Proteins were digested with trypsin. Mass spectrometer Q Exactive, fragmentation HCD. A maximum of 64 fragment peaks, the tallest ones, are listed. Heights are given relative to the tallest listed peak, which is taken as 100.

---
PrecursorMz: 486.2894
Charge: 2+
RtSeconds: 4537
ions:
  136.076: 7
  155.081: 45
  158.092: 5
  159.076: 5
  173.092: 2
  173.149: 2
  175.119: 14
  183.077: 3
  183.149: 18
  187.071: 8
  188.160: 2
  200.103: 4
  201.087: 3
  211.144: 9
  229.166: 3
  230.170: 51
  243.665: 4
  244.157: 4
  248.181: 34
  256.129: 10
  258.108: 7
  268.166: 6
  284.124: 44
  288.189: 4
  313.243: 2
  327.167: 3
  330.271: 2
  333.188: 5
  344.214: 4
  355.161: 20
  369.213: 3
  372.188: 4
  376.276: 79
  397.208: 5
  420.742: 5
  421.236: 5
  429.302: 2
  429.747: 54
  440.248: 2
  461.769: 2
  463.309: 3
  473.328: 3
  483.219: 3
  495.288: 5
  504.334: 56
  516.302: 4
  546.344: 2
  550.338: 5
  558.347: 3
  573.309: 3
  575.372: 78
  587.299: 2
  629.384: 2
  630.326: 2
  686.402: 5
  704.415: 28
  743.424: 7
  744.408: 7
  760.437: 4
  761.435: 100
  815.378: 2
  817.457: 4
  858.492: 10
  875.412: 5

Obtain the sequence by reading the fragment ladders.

Precursor neutral mass is 970.564 Da (m/z 486.2894, charge state 2+).

y ladder as read from the C-terminus, with water plus a proton (19.018) as the base:
y1 376.276: +357.258 = K(+229.16)
y2 504.334: +128.058 = Q
y3 575.372: +71.038 = A
y4 704.415: +129.043 = E
y5 761.435: +57.020 = G
y6 858.492: +97.057 = P
Difference between MH+ and the last y ion: 113.08 = L/I

b series read N-terminus first; origin at a proton (1.007):
b2 211.144: +210.137 = maybe L/I + P; order not shown
b3 268.166: +57.022 = G
b4 397.208: +129.042 = E
Between the last b ion and the whole peptide (MH+ - H2O): 556.35 = residues left unassigned

The peptide matched here is LPGEAQK(+229.16); its mass is calculated as 970.565 Da. The ladders do not distinguish L from I.

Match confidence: very strong
Identified fragments: y5 (761.435); y1 (376.276); y3 (575.372); y2 (504.334); y6 2+ (429.747); tag ion (230.170); int PG (155.081); int PGE (284.124); y4 (704.415); int PGEA (355.161); a2 (183.149); y6 (858.492); b2 (211.144); int GE (187.071); int GEA (258.108); y5-NH3 (744.408); y5-H2O (743.424); b3 (268.166); y6-NH3 2+ (421.236); int GE-CO (159.076); y6-H2O 2+ (420.742); y4-H2O (686.402); b4 (397.208); int AQ (200.103); int EA-H2O (183.077); int EA (201.087); a4 (369.213); y3-NH3 (558.347); int PGEAQ (483.219); int EA-CO (173.092)